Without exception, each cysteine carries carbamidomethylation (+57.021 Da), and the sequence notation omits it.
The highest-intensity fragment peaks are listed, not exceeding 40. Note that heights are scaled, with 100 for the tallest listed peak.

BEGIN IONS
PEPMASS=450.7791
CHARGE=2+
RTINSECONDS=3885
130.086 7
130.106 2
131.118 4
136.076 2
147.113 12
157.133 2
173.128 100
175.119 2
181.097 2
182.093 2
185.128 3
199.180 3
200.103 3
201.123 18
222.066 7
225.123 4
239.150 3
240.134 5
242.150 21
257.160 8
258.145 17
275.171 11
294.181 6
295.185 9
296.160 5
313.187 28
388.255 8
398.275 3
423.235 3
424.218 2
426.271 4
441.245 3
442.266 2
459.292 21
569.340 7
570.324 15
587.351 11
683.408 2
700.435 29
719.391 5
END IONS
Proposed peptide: SLLQALQK (99%)
Modifications: none
Formula: C40H73N11O12
Theoretical neutral mass: 899.5440 Da
Explained intensity: 82%
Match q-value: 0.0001
Species: Cajanus cajan
Observed mass: 899.544 Da
Order not fixed by the main ion series: S1-L2
Marked peaks:
mz,ion
130.086,y1-NH3
147.113,y1
157.133,internal-AL-CO
173.128,a2
185.128,internal-AL
200.103,internal-QA
201.123,b2
242.150,internal-LQ
257.160,y2-H2O
258.145,y2-NH3
275.171,y2
294.181,y5++
313.187,internal-LQA
388.255,y3
426.271,internal-LLQA
441.245,internal-QALQ
442.266,b4
459.292,y4
570.324,y5-NH3
587.351,y5
683.408,y6-NH3
700.435,y6

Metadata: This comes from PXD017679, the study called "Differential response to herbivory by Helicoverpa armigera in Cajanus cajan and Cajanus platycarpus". The biological source of the sample is Cajanus cajan. Leaf proteomes of pod borer susceptible Cajanus cajan and resistant wild relative Cajanus platycarpus are compared after Helicoverpa armigera herbivory. The design likely includes control and herbivore-fed leaves at time points such as 96 h. Sample conditions: material: leaf. The digestion used trypsin. The data come from Q Exactive HF.